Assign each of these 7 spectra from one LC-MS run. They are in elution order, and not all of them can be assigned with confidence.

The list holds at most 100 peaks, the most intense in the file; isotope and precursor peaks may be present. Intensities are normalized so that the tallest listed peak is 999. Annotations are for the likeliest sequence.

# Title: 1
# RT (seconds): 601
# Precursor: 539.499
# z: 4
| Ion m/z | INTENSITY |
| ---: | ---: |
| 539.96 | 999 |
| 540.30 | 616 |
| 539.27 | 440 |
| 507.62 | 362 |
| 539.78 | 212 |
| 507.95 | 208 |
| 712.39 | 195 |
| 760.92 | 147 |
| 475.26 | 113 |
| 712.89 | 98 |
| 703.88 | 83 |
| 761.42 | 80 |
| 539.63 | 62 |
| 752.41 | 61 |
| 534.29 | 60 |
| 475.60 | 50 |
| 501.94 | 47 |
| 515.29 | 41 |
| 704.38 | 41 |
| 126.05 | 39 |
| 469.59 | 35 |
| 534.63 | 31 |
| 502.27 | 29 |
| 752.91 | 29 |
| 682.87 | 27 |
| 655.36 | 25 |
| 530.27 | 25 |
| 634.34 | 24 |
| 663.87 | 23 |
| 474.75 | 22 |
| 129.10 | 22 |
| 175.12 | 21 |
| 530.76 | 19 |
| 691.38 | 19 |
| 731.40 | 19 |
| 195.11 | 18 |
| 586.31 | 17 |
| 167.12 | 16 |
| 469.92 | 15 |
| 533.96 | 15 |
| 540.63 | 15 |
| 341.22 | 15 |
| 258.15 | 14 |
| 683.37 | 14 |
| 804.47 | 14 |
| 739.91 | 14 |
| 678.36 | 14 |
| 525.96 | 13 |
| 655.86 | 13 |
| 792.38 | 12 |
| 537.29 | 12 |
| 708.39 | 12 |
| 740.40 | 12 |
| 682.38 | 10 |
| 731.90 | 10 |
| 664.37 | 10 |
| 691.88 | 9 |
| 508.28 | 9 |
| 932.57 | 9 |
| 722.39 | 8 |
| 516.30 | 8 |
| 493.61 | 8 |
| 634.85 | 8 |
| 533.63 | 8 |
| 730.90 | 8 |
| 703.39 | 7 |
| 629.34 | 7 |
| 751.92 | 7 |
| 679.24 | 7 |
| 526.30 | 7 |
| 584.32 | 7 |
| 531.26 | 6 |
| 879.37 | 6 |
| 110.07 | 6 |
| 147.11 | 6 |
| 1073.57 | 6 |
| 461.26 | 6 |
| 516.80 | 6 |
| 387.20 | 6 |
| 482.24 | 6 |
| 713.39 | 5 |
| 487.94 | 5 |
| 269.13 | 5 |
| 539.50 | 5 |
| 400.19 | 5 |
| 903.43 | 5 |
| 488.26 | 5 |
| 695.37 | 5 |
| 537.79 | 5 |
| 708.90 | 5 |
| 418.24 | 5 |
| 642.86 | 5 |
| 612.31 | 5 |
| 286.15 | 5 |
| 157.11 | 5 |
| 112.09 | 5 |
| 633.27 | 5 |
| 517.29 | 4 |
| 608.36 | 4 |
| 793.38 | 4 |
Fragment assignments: 112.09 R-NH3 immonium, 129.10 y1-H2O, 147.11 y1, 258.15 y4²⁺, 418.24 y3, 515.29 y4, 516.30 y4+i, 539.50 prec⁴⁺, 612.31 y5-NH3, 629.34 y5, 633.27 b10²⁺, 879.37 b7
Best candidate: M[Oxidation]MRDELSKEESSSNPDRK, tentative, 55% / MM[Oxidation]RDELSKEESSSNPDRK, doubtful, 35%
Positional isomers that this scan does not fully resolve.
Another precursor seems to contribute: ERNPVGSYR, charge 2, m/z 539.28; its peaks: 175.12 y1, 286.15 b2, 400.19 b3, 482.24 y4, 678.36 y6, 903.43 b8

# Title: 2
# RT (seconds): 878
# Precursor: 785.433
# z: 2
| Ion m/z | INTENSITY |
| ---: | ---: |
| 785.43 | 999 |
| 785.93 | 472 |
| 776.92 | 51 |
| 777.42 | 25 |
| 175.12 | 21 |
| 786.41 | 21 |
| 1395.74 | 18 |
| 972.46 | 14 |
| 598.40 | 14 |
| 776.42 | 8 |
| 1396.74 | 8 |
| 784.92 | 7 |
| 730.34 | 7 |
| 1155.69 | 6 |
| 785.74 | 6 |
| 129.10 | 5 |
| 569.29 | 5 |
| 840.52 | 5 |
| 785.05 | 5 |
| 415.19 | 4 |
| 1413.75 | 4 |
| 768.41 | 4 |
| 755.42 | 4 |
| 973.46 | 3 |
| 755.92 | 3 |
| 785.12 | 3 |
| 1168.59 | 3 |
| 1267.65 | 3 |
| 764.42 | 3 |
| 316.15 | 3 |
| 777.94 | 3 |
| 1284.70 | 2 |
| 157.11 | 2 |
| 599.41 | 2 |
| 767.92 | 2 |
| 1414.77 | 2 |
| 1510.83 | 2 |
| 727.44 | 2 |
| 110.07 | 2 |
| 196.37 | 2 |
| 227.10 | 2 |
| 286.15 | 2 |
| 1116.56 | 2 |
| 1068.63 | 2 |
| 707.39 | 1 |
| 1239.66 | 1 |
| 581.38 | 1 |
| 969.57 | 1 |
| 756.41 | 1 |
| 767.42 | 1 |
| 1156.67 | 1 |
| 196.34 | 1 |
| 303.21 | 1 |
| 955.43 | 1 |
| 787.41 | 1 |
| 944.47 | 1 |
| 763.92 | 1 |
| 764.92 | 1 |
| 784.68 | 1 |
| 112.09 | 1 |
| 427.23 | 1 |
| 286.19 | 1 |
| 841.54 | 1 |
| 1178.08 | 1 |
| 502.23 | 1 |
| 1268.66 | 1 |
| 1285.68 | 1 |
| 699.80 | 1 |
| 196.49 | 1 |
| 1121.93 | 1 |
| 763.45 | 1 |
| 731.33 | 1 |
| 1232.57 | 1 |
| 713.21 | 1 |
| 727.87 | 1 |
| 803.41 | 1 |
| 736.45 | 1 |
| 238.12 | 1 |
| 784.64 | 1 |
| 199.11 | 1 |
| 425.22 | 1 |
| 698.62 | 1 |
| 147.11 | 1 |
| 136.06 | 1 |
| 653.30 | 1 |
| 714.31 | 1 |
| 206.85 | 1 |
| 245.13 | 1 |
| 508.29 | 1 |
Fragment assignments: 112.09 R-NH3 immonium, 157.11 y1-H2O, 175.12 y1, 199.11 internal EP-CO, 227.10 internal EP, 286.15 b2, 286.19 y2-NH3, 303.21 y2, 316.15 internal ESV, 415.19 b3, 502.23 b4, 581.38 y5-NH3, 598.40 y5, 599.41 y5+i, 707.39 y12²⁺, 727.44 y6, 730.34 b6, 776.42 prec-H2O²⁺, 776.92 prec-NH3²⁺, 777.42 prec-NH3²⁺+i, 785.43 prec²⁺, 785.93 prec²⁺+i, 840.52 y7, 944.47 a8, 955.43 b8-NH3, 969.57 y8, 972.46 b8, 973.46 b8+i, 1068.63 y9, 1155.69 y10, 1168.59 b10, 1239.66 a11, 1267.65 b11, 1268.66 b11+i, 1284.70 y11, 1395.74 b12, 1396.74 b12+i, 1413.75 y12
Best candidate: REESVEIEPVVKR, confident, 99%
Monoisotopic mass: 1568.8522 Da

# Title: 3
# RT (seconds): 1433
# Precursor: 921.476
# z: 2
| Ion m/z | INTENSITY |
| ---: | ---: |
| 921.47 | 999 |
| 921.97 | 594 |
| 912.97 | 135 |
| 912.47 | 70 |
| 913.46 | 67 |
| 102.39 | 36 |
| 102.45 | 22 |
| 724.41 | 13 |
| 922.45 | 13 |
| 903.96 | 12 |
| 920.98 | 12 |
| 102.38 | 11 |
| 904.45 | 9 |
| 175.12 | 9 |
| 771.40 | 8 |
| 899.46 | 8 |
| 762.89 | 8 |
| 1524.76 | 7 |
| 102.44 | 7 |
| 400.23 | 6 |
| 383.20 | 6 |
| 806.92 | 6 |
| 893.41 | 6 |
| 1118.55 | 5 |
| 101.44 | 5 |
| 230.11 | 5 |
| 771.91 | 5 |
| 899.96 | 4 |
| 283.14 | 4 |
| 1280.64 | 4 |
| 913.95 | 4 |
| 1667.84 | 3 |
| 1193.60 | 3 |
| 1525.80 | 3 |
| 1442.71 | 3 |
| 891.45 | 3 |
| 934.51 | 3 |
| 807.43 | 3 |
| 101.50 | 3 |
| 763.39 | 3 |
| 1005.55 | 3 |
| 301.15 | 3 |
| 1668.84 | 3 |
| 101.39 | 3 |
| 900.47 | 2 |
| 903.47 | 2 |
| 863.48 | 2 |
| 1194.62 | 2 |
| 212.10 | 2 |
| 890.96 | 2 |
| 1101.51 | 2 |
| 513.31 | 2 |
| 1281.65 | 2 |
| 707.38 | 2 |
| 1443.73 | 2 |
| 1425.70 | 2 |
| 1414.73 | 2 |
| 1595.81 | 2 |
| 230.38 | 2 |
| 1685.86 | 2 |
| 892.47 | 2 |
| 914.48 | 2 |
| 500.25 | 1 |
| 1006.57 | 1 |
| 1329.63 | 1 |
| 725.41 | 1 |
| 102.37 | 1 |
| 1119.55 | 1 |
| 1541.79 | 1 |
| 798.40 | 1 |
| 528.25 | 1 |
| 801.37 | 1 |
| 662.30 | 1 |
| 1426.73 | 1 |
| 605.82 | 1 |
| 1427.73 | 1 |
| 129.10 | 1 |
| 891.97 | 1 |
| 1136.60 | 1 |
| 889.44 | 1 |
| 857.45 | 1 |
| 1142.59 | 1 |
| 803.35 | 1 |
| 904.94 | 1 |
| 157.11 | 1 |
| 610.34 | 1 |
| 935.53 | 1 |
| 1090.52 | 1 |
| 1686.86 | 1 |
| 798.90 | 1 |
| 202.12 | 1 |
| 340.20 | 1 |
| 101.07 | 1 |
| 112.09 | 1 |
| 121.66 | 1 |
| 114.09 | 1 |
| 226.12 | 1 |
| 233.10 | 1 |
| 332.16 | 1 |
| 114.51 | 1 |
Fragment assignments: 101.07 a1, 112.09 R-NH3 immonium, 157.11 y1-H2O, 175.12 y1, 202.12 a2, 212.10 b2-H2O, 226.12 internal PQ, 230.11 b2, 283.14 b3-H2O, 301.15 b3, 332.16 internal PFS, 383.20 y3-NH3, 400.23 y3, 513.31 y4, 528.25 b5-NH3, 605.82 y11²⁺, 610.34 y5-NH3, 707.38 y6-NH3, 724.41 y6, 725.41 y6+i, 762.89 y14-NH3²⁺, 763.39 y14-NH3²⁺+i, 771.40 y14²⁺, 771.91 y14²⁺+i, 798.40 y15-NH3²⁺, 798.90 y15-NH3²⁺+i, 803.35 b8-NH3, 806.92 y15²⁺, 807.43 y15²⁺+i, 857.45 y16²⁺, 863.48 y7-NH3, 912.47 prec-H2O²⁺, 912.97 prec-NH3²⁺, 913.46 prec-NH3²⁺+i, 921.47 prec²⁺, 921.97 prec²⁺+i, 934.51 y8-NH3, 1005.55 y9-NH3, 1101.51 b11-NH3, 1118.55 b11, 1119.55 b11+i, 1136.60 y10-NH3, 1193.60 y11-NH3, 1280.64 y12-NH3, 1281.65 y12-NH3+i, 1329.63 b13, 1414.73 a14, 1425.70 b14-NH3, 1426.73 y13-H2O, 1427.73 y13-H2O+i, 1442.71 b14, 1524.76 y14-NH3, 1541.79 y14, 1595.81 y15-NH3, 1667.84 b16, 1668.84 b16+i
Best candidate: QTAPFSGMAARPNLPQR, fairly confident, 90%
Monoisotopic mass: 1840.9366 Da

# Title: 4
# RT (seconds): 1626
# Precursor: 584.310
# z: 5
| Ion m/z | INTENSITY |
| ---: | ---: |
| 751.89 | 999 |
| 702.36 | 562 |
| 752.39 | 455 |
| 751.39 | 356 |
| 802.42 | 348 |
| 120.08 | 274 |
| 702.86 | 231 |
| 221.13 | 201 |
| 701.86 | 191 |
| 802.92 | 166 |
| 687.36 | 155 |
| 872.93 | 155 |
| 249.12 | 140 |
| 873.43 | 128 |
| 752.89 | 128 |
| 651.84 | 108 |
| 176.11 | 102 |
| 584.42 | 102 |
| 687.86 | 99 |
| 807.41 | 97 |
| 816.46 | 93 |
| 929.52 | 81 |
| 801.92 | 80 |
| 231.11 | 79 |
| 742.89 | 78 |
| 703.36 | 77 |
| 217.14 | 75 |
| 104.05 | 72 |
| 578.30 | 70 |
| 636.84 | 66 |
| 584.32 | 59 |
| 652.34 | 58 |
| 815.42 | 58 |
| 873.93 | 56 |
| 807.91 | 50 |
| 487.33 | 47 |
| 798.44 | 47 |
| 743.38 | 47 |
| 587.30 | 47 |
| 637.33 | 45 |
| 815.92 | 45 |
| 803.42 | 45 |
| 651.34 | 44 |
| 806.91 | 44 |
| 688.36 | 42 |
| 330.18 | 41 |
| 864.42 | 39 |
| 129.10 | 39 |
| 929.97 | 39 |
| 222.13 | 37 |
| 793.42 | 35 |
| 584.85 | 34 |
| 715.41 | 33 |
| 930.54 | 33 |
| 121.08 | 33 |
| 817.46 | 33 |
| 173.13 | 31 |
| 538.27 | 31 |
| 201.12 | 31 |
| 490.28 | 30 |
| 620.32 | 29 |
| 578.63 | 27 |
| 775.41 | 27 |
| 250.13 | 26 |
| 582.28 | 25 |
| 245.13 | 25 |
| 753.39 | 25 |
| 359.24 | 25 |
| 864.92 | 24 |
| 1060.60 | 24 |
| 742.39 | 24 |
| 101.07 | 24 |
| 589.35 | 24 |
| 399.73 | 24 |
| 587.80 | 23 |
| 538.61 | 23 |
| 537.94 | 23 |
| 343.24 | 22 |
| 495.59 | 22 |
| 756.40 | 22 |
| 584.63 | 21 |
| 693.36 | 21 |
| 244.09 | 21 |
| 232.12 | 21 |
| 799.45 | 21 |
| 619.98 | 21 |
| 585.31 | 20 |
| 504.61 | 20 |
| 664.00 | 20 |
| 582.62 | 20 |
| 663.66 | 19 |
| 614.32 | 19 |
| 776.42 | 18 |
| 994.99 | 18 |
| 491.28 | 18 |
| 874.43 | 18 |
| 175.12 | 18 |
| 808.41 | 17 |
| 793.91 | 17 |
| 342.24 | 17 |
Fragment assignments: 101.07 Q immonium, 104.05 M immonium, 120.08 F immonium, 121.08 F immonium+i, 129.10 y1-H2O, 399.73 b8-H2O²⁺, 487.33 y4, 578.30 y10-H2O²⁺, 582.28 y15³⁺, 587.30 y10²⁺, 587.80 y10²⁺+i, 619.98 y16³⁺, 620.32 y16³⁺+i, 636.84 y11²⁺, 663.66 y17³⁺, 664.00 y17³⁺+i, 687.36 y12²⁺, 687.86 y12²⁺+i, 688.36 y12²⁺+2i, 715.41 b7, 742.39 y13-H2O²⁺, 742.89 y13-NH3²⁺, 743.38 y13-NH3²⁺+i, 751.39 y13²⁺, 798.44 b8-H2O, 799.45 b8-H2O+i, 806.91 y14-NH3²⁺, 815.42 y14²⁺, 815.92 y14²⁺+i, 816.46 b8, 817.46 b8+i, 864.42 y15-NH3²⁺, 864.92 y15-NH3²⁺+i, 872.93 y15²⁺, 873.43 y15²⁺+i, 873.93 y15²⁺+2i, 874.43 y15²⁺+3i, 994.99 y17²⁺, 1060.60 b10
Best candidate: IGFKPTATLMIDQQTVNRDGEDARLK, confident, 99%
Monoisotopic mass: 2916.5127 Da
Another precursor seems to contribute: FTVTSRGPEGEVMALR, charge 3, m/z 583.97; its peaks: 175.12 y1, 249.12 b2, 359.24 y3, 490.28 y4, 589.35 y5, 775.41 y7

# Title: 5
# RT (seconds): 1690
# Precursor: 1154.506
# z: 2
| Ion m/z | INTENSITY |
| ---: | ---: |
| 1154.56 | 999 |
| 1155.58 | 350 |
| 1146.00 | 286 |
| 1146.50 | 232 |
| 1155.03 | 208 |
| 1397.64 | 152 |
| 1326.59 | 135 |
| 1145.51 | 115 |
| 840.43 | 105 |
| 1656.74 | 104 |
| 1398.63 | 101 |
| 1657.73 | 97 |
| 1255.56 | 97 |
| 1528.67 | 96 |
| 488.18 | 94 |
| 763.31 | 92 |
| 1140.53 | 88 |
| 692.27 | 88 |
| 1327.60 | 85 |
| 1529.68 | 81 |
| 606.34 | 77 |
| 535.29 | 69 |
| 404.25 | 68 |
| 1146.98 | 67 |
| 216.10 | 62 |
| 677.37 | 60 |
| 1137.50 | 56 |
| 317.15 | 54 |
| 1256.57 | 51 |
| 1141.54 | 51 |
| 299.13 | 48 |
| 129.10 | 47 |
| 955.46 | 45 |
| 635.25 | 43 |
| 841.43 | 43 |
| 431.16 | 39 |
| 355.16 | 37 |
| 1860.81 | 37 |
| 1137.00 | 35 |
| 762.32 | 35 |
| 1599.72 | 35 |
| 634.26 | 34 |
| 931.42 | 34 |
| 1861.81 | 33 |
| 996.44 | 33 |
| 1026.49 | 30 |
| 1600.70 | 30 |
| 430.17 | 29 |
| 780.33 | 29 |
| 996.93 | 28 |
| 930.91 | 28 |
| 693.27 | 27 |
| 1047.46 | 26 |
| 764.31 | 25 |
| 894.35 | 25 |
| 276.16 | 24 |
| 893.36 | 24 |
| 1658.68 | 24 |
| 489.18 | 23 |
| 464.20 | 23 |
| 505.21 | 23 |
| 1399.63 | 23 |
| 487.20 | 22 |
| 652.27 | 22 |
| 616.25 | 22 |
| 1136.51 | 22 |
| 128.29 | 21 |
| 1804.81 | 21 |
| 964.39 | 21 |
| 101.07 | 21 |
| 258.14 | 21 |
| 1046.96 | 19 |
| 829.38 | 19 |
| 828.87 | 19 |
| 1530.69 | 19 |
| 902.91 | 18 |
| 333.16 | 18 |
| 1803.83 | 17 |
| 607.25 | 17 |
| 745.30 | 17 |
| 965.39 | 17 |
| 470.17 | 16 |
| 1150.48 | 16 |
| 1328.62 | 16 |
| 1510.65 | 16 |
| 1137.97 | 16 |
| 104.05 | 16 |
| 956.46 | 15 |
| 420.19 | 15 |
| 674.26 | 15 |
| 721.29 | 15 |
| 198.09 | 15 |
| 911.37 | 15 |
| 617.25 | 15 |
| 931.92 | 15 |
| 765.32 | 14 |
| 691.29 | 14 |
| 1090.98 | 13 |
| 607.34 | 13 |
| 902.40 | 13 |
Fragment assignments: 101.07 a1, 104.05 M immonium, 129.10 y1-H2O, 198.09 b2-H2O, 216.10 b2, 258.14 y2-H2O, 276.16 y2, 299.13 b3-H2O, 317.15 b3, 333.16 internal GFGA, 404.25 y3, 430.17 b4-H2O, 431.16 b4-NH3, 487.20 b5-H2O, 488.18 b5-NH3, 489.18 b5-NH3+i, 505.21 b5, 535.29 y4, 606.34 y5, 607.34 y5+i, 634.26 b6-H2O, 635.25 b6-NH3, 652.27 b6, 677.37 y6, 691.29 b7-H2O, 692.27 b7-NH3, 693.27 b7-NH3+i, 762.32 b8-H2O, 763.31 b8-NH3, 764.31 b8-NH3+i, 765.32 b8-NH3+2i, 780.33 b8, 828.87 y16²⁺, 829.38 y16²⁺+i, 840.43 y7, 841.43 y7+i, 893.36 b9-H2O, 894.35 b9-NH3, 902.40 y17²⁺, 902.91 y17²⁺+i, 911.37 b9, 930.91 y18²⁺, 931.42 y18²⁺+i, 931.92 y18²⁺+2i, 955.46 y8, 956.46 y8+i, 964.39 b10-H2O, 965.39 b10-H2O+i, 996.44 y19²⁺, 996.93 y19²⁺+i, 1026.49 y9, 1046.96 y20²⁺, 1047.46 y20²⁺+i, 1140.53 y10, 1141.54 y10+i, 1145.51 prec-H2O²⁺, 1146.00 prec-NH3²⁺, 1146.50 prec-NH3²⁺+i, 1150.48 b12-H2O, 1255.56 y11, 1256.57 y11+i, 1326.59 y12, 1327.60 y12+i, 1397.64 y13, 1398.63 y13+i, 1399.63 y13+2i, 1510.65 y14-H2O, 1528.67 y14, 1529.68 y14+i, 1530.69 y14+2i, 1599.72 y15, 1656.74 y16, 1803.83 y17, 1860.81 y18, 1861.81 y18+i
Best candidate: QSTMGFGAMAADNADYAAMKEK, confident, 99%
Monoisotopic mass: 2306.9970 Da

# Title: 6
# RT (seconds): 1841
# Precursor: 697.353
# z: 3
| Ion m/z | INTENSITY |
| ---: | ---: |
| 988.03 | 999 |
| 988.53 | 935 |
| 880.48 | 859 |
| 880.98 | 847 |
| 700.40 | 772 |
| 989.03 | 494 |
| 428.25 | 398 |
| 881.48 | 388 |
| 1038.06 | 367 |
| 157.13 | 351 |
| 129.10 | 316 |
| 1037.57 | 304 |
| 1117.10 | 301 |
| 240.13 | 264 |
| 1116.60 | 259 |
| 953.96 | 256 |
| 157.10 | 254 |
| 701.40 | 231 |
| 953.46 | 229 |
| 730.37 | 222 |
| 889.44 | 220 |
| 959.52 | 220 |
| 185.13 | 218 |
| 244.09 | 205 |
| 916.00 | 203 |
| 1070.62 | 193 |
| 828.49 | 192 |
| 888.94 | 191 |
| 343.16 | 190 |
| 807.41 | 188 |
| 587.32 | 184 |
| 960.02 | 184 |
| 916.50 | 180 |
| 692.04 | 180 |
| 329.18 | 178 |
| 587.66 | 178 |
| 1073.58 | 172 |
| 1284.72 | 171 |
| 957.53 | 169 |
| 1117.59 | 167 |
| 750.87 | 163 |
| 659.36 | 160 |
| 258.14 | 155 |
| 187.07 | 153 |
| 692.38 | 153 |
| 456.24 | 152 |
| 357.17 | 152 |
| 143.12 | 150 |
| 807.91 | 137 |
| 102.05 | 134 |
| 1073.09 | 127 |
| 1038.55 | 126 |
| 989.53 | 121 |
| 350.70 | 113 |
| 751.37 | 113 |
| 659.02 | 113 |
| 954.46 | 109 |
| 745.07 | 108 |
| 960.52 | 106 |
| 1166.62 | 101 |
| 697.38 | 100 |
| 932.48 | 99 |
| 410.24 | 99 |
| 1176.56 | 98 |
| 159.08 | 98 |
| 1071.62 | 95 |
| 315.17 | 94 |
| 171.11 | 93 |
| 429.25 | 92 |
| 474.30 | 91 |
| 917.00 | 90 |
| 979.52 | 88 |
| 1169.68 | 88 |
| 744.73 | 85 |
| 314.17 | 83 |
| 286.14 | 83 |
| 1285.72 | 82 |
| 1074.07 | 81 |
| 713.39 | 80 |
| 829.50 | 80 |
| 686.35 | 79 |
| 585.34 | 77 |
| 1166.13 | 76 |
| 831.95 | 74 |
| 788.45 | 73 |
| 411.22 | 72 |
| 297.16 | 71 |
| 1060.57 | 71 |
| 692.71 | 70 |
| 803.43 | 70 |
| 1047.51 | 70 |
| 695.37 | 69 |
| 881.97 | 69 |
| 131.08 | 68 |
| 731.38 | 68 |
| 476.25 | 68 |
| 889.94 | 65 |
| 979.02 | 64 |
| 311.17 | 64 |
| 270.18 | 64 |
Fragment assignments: 102.05 E immonium, 129.10 y1-H2O, 157.13 a2, 185.13 b2, 314.17 b3, 686.35 y13²⁺, 730.37 y7, 731.38 y7+i, 750.87 y14²⁺, 751.37 y14²⁺+i, 807.41 y15²⁺, 807.91 y15²⁺+i, 888.94 y16²⁺, 889.44 y16²⁺+i, 889.94 y16²⁺+2i, 953.46 y17²⁺, 953.96 y17²⁺+i, 954.46 y17²⁺+2i
Best candidate: ALEYLEIARDADPESQAAK, fairly confident, 90%
Monoisotopic mass: 2089.0328 Da
Another precursor seems to contribute: VGEGIVSAVGSAPSYKDVLEKPEVISR, charge 4, m/z 697.38; its peaks: 157.10 b2, 286.14 b3, 343.16 b4, 456.24 b5, 474.30 y4, 700.40 y6, 713.39 b8, 828.49 y7, 957.53 y8, 1070.62 y9, 1169.68 y10, 1284.72 y11

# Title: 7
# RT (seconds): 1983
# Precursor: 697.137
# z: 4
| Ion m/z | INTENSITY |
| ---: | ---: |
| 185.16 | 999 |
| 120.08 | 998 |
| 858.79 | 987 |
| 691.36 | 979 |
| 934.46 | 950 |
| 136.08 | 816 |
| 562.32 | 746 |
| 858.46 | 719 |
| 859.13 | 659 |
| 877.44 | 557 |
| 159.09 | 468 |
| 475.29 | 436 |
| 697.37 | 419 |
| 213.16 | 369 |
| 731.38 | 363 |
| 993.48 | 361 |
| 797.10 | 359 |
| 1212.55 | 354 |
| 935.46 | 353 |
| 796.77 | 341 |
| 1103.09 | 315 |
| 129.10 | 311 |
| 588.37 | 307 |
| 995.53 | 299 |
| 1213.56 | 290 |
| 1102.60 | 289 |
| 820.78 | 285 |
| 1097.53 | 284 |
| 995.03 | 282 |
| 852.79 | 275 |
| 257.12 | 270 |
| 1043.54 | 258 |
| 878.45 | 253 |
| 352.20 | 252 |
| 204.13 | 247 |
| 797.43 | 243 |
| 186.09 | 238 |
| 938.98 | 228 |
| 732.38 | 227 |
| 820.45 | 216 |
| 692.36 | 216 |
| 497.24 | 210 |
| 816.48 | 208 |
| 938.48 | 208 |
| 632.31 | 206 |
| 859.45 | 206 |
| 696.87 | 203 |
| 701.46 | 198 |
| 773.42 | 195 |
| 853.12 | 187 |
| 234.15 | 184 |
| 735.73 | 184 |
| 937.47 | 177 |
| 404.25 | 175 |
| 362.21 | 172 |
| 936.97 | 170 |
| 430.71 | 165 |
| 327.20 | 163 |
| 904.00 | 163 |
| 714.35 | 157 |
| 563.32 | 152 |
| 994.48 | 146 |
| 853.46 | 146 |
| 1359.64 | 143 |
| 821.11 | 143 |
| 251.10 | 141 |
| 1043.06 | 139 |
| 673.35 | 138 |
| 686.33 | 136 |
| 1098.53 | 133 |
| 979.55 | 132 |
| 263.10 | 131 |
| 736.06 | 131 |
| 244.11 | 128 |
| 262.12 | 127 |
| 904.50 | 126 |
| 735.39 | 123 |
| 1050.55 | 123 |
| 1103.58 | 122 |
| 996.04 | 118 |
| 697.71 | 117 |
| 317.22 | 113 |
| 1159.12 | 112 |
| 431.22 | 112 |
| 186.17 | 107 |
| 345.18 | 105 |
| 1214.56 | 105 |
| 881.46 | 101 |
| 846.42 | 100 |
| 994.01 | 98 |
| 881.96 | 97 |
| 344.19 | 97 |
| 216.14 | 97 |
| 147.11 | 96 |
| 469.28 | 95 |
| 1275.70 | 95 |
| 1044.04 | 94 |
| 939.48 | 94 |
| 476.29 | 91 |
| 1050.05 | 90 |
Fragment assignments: 129.10 y1-H2O, 136.08 Y immonium, 147.11 y1, 185.16 a2, 186.17 a2+i, 213.16 b2, 216.14 y2-H2O, 234.15 y2, 257.12 internal NAA, 327.20 b3, 344.19 y3-H2O, 345.18 y3-NH3, 362.21 y3, 469.28 b5, 475.29 y4, 476.29 y4+i, 588.37 y5, 701.46 y6, 735.39 y21³⁺, 735.73 y21³⁺+i, 736.06 y21³⁺+2i, 796.77 y23³⁺, 797.10 y23³⁺+i, 797.43 y23³⁺+2i, 816.48 y7, 820.45 y24³⁺, 858.46 y25³⁺, 858.79 y25³⁺+i, 859.13 y25³⁺+2i, 859.45 y25³⁺+3i, 881.46 y17²⁺, 881.96 y17²⁺+i, 904.00 b19²⁺, 904.50 b19²⁺+i, 938.48 y18²⁺, 938.98 y18²⁺+i, 939.48 y18²⁺+2i, 979.55 y8, 995.03 y19²⁺, 995.53 y19²⁺+i, 996.04 y19²⁺+2i, 1043.06 b21²⁺, 1050.05 y20-H2O²⁺, 1050.55 y20-H2O²⁺+i, 1102.60 y21²⁺, 1159.12 y22²⁺, 1275.70 y12
Best candidate: VINAAISKLNSAGRDPGAAYDLLIQSK, confident, 99%
Monoisotopic mass: 2784.5134 Da
Another precursor seems to contribute: FNKQNVFDYGWESASLGK, charge 3, m/z 697.34; its peaks: 204.13 y2, 262.12 b2, 317.22 y3, 404.25 y4, 562.32 y6, 632.31 b5, 691.36 y7, 731.38 b6, 877.44 y8, 878.45 b7, 934.46 y9, 993.48 b8, 1097.53 y10, 1212.55 y11, 1213.56 b10

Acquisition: Sampled organism(s): Akkermansia muciniphila ATCC BAA-835. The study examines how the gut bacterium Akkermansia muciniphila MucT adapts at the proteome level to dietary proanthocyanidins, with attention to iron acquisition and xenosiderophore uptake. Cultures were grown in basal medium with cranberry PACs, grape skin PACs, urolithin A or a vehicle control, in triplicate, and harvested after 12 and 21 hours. Sample conditions: strain: MucT (ATCC BAA-835); material: cells; medium: basal medium; treatment: vehicle control; time: 21 h. Digestion was done with trypsin. Note that the data were acquired on Orbitrap Exploris 480 with HCD fragmentation.